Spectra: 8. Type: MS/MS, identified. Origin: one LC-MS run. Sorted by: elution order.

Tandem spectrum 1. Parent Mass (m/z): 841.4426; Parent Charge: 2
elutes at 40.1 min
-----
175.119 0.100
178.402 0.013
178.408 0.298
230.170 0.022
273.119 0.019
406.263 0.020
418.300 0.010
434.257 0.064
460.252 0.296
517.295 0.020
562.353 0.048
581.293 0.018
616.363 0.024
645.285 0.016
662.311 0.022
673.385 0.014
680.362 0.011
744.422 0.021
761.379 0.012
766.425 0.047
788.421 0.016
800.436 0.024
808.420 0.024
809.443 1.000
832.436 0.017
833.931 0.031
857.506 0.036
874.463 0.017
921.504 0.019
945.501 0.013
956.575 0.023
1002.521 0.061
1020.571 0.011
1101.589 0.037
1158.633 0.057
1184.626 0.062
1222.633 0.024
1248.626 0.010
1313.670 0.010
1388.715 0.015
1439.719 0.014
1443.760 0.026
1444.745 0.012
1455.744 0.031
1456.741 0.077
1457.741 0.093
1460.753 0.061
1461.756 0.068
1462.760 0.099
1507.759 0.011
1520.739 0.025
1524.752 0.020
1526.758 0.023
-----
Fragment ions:
  175.119 y1
  460.252 y4
  662.311 y6
  761.379 y7
  874.463 y8
  945.501 y9
  1002.521 y10
  1101.589 y11
  1248.626 y12
  434.257 b1
  581.293 b2
  680.362 b3
  808.420 b5
  921.504 b6
  1020.571 b7
  1222.633 b9
  1507.759 b12
  273.119 y2-NH3
  645.285 y6-NH3
  1184.626 y12-CH4SO
  517.295 b2-CH4SO
  616.363 b3-CH4SO
  673.385 b4-CH4SO
  744.422 b5-CH4SO
  857.506 b6-CH4SO
  956.575 b7-CH4SO
  1158.633 b9-CH4SO
  1443.760 b12-CH4SO
  406.263 a1
  809.443 prec-CH4SO++
  832.436 prec-H2O++
Proposed sequence: (tmtpro)-EM(ox)VGALVSDGLDR
How sure: 99%
Precursor error: +1.7 ppm | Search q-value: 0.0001 | Organism: Homo sapiens

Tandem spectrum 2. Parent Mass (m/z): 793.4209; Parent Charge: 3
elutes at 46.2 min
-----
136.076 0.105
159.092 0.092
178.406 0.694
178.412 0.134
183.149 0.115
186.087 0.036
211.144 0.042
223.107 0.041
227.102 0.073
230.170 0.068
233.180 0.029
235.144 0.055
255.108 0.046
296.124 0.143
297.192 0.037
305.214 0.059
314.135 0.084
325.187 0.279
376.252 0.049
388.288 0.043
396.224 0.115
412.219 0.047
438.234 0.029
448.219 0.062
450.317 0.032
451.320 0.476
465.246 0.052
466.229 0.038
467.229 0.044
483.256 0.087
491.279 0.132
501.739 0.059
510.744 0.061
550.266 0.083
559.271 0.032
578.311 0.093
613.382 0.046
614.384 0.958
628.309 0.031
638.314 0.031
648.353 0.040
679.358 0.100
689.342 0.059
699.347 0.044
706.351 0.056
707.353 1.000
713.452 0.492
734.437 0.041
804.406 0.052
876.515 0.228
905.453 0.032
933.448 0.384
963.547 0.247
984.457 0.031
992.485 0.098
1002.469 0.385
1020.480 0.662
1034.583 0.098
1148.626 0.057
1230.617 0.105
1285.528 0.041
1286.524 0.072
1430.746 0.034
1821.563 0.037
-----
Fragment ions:
  451.320 y1
  614.384 y2
  713.452 y3
  876.515 y4
  963.547 y5
  1034.583 y6
  1148.626 y7
  376.252 b1
  491.279 b2
  578.311 b3
  707.353 b4
  804.406 b5
  933.448 b6
  1020.480 b7
  1230.617 b9
  689.342 b4-H2O
  1002.469 b7-H2O
  679.358 a4
  905.453 a6
  992.485 a7
  183.149 internal PL-CO
  186.087 internal NA
  211.144 internal PL
  227.102 internal EP
  296.124 internal SEP-H2O
  314.135 internal SEP
  325.187 internal PLN
  396.224 internal PLNA
  412.219 internal SPLN
  483.256 internal PLNAS
  638.314 internal PESPLN
  136.076 Y immonium
  305.214 intact tag
Proposed sequence: (tmtpro)-ADSEPESPLNASYVYK(tmtpro)
How sure: 99%
Precursor error: +4.6 ppm | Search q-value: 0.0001 | Organism: Homo sapiens

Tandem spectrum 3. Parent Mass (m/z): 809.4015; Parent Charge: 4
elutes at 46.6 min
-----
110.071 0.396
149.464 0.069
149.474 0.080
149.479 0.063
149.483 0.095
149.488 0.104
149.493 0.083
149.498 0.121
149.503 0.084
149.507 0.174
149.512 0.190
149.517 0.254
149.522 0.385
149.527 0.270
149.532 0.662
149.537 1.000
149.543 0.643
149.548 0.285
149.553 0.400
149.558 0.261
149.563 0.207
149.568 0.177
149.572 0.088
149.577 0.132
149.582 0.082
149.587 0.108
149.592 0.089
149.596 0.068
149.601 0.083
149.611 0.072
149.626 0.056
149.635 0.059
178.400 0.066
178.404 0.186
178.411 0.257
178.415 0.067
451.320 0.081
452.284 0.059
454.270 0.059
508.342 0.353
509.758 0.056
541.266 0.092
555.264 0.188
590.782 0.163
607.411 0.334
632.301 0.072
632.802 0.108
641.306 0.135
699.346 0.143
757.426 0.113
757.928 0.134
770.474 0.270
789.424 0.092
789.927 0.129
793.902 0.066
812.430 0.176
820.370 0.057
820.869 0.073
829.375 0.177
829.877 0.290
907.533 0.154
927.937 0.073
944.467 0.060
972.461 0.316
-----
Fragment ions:
  451.320 y1
  508.342 y2
  607.411 y3
  770.474 y4
  907.533 y5
  454.270 y5++
  789.424 y11++
  452.284 b1
  699.346 b3
  812.430 b4
  972.461 b5
  555.264 b6++
  590.782 b7++
  641.306 b8++
  829.375 b11++
  757.426 y11-CH4SO++
  632.301 b8-H2O++
  820.370 b11-H2O++
  820.869 b11-NH3++
  944.467 a5
  110.071 H immonium
  632.802 b8-H2O++ M+1
  757.928 y11-CH4SO++ M+1
  789.927 y11++ M+1
  829.877 b11++ M+1
Proposed sequence: (tmtpro)-FC(cam)SLC(cam)HATFNDPVM(ox)AQQHYVGK(tmtpro)
How sure: 99%
Precursor error: +2.0 ppm | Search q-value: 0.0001 | Organism: Homo sapiens

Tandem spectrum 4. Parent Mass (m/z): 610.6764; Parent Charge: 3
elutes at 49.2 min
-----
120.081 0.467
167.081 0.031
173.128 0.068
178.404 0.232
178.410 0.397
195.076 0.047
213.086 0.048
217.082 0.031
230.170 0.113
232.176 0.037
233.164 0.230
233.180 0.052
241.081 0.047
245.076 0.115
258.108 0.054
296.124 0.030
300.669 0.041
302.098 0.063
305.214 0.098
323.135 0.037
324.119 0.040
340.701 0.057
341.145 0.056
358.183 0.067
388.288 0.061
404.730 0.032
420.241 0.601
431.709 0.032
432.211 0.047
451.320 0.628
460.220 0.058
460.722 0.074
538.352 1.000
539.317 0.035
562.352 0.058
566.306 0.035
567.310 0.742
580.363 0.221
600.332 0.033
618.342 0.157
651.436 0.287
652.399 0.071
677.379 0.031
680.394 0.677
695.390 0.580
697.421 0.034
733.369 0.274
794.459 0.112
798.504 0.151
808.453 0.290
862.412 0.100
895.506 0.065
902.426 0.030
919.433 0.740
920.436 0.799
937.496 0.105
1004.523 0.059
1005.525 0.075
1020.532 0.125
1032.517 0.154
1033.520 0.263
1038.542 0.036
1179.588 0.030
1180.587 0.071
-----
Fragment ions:
  451.320 y1
  538.352 y2
  651.436 y3
  798.504 y4
  420.241 b1
  618.342 b3
  733.369 b4
  862.412 b5
  919.433 b6
  1032.517 b7
  1179.588 b8
  600.332 b3-H2O
  1004.523 a7
  217.082 internal TD
  245.076 internal DE
  302.098 internal DEG
  120.081 F immonium
  305.214 intact tag
  920.436 b6 M+1
Proposed sequence: (tmtpro)-DPTDEGIFISK(tmtpro)
How sure: 99%
Precursor error: +0.3 ppm | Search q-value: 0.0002 | Organism: Homo sapiens

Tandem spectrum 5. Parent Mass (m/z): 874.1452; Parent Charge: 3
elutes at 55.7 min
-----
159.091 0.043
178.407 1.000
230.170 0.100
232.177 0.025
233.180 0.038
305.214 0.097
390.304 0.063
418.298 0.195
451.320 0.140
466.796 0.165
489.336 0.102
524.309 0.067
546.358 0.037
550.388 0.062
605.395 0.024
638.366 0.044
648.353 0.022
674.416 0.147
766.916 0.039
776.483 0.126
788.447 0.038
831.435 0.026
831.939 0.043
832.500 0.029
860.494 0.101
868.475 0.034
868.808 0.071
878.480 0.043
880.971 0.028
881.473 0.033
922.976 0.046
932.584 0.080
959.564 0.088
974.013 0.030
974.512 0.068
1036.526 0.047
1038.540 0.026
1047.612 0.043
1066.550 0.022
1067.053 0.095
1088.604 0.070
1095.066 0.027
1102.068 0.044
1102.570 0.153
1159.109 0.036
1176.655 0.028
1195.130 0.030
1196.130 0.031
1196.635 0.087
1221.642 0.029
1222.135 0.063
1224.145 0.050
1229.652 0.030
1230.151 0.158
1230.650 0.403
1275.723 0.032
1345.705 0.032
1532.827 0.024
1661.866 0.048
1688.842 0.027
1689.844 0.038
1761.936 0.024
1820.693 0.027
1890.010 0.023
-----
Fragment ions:
  451.320 y1
  550.388 y2
  776.483 y4
  932.584 y5
  466.796 y5++
  1047.612 y6
  524.309 y6++
  1176.655 y7
  1275.723 y8
  638.366 y8++
  1532.827 y10
  766.916 y10++
  1661.866 y11
  831.435 y11++
  880.971 y12++
  974.013 y13++
  1066.550 y15++
  1102.068 y16++
  418.298 b1
  489.336 b2
  546.358 b3
  674.416 b4
  860.494 b5
  959.564 b6
  1088.604 b7
  1345.705 b9
  1688.842 b12
  922.976 b13++
  390.304 a1
  832.500 a5
  868.475 prec-NH3+++
  159.091 W immonium
  305.214 intact tag
  831.939 y11++ M+1
  868.808 prec-NH3+++ M+1
  881.473 y12++ M+1
  974.512 y13++ M+1
  1689.844 b12 M+1
Proposed sequence: (tmtpro)-LAGQWVEQEVEDRPEVK(tmtpro)
How sure: 99%
Precursor error: -0.6 ppm | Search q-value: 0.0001 | Organism: Homo sapiens

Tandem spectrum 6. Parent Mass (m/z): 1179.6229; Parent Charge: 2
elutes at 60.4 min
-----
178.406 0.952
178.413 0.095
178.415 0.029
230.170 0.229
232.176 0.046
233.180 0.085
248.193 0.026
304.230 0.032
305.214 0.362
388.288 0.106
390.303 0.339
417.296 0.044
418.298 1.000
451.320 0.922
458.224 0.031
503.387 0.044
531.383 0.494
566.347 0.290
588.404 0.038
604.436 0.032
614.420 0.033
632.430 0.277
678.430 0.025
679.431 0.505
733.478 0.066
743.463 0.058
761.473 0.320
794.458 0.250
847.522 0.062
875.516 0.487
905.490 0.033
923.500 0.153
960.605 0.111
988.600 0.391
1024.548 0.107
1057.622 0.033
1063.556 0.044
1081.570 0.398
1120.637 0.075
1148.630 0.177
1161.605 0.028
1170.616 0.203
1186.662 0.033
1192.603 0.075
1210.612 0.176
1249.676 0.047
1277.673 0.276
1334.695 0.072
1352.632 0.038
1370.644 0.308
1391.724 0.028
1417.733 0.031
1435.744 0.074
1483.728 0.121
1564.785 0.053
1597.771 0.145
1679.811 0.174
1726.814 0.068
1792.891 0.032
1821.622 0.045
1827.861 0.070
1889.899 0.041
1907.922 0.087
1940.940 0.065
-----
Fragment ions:
  451.320 y1
  566.347 y2
  679.431 y3
  794.458 y4
  923.500 y5
  1024.548 y6
  1081.570 y7
  1210.612 y8
  1370.644 y9
  1483.728 y10
  1597.771 y11
  1726.814 y12
  1827.861 y13
  1940.940 y14
  418.298 b1
  531.383 b2
  632.430 b3
  761.473 b4
  875.516 b5
  988.600 b6
  1148.630 b7
  1277.673 b8
  1334.695 b9
  1435.744 b10
  1564.785 b11
  1679.811 b12
  1792.891 b13
  1907.922 b14
  905.490 y5-H2O
  1063.556 y7-H2O
  1192.603 y8-H2O
  1352.632 y9-H2O
  614.420 b3-H2O
  743.463 b4-H2O
  1417.733 b10-H2O
  1889.899 b14-H2O
  390.303 a1
  503.387 a2
  604.436 a3
  733.478 a4
  847.522 a5
  960.605 a6
  1120.637 a7
  1249.676 a8
  1170.616 prec-H2O++
  458.224 internal LTEN
  305.214 intact tag
Proposed sequence: (tmtpro)-ILTENLC(cam)EGTEDLDK(tmtpro)
How sure: 99%
Precursor error: +1.3 ppm | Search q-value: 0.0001 | Organism: Homo sapiens

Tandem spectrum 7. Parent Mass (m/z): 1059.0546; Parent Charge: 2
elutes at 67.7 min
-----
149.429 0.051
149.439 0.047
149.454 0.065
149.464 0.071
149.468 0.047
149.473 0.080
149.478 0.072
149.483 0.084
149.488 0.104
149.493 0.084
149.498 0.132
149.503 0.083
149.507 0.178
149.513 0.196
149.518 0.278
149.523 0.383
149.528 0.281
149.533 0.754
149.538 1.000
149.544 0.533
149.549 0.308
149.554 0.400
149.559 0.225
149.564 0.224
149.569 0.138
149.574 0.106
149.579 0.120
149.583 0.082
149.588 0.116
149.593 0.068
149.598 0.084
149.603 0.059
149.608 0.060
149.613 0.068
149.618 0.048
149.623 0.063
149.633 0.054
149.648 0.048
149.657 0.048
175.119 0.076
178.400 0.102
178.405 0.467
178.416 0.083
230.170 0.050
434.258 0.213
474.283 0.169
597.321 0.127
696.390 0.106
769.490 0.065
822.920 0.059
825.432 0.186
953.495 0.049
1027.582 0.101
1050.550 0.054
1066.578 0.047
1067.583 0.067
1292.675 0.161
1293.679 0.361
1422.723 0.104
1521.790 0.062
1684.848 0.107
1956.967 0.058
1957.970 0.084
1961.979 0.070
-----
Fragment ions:
  175.119 y1
  474.283 y3
  953.495 y7
  1066.578 y8
  1292.675 y10
  434.258 b1
  597.321 b2
  696.390 b3
  825.432 b4
  1050.550 prec-NH3++
Proposed sequence: (tmtpro)-EYVEPELHINDLWR
How sure: 90%
Precursor error: +1.5 ppm | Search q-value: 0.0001 | Organism: Homo sapiens

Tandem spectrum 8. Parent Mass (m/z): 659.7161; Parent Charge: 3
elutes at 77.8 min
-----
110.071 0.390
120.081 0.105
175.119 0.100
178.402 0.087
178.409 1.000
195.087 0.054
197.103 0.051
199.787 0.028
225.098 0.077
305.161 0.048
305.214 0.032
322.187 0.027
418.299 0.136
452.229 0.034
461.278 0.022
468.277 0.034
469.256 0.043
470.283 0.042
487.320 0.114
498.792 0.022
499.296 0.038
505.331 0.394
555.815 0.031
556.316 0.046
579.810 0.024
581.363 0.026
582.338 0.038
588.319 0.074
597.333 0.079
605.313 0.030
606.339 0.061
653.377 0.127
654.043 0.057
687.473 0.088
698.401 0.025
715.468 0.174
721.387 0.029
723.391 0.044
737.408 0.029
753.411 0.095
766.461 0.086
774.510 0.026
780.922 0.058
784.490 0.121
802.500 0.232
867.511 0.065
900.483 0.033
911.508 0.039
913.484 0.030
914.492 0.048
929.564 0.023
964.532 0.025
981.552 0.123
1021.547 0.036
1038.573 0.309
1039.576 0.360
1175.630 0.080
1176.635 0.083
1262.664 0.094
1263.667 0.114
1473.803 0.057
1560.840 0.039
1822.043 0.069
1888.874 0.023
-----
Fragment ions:
  175.119 y1
  322.187 y2
  469.256 y3
  582.338 y4
  653.377 y5
  766.461 y6
  867.511 y7
  981.552 y8
  1038.573 y9
  1175.630 y10
  588.319 y10++
  1262.664 y11
  418.299 b1
  505.331 b2
  715.468 b4
  802.500 b5
  470.283 b6++
  498.792 b7++
  555.815 b8++
  606.339 b9++
  698.401 b11++
  305.161 y2-NH3
  452.229 y3-NH3
  964.532 y8-NH3
  1021.547 y9-NH3
  579.810 y10-NH3++
  487.320 b2-H2O
  784.490 b5-H2O
  461.278 b6-H2O++
  597.333 b9-H2O++
  687.473 a4
  774.510 a5
  654.043 prec-NH3+++
  195.087 internal HG
  197.103 internal SH-CO
  225.098 internal SH
  110.071 H immonium
  120.081 F immonium
  305.214 intact tag
  1039.576 y9 M+1
  1176.635 y10 M+1
  1263.667 y11 M+1
Proposed sequence: (tmtpro)-LSPISHGNTIALFFR
How sure: 99%
Precursor error: +4.9 ppm | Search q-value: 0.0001 | Organism: Homo sapiens

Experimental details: Sample organism: Homo sapiens. enzyme=trypsin. Acquisition: HCD on Orbitrap Fusion Lumos.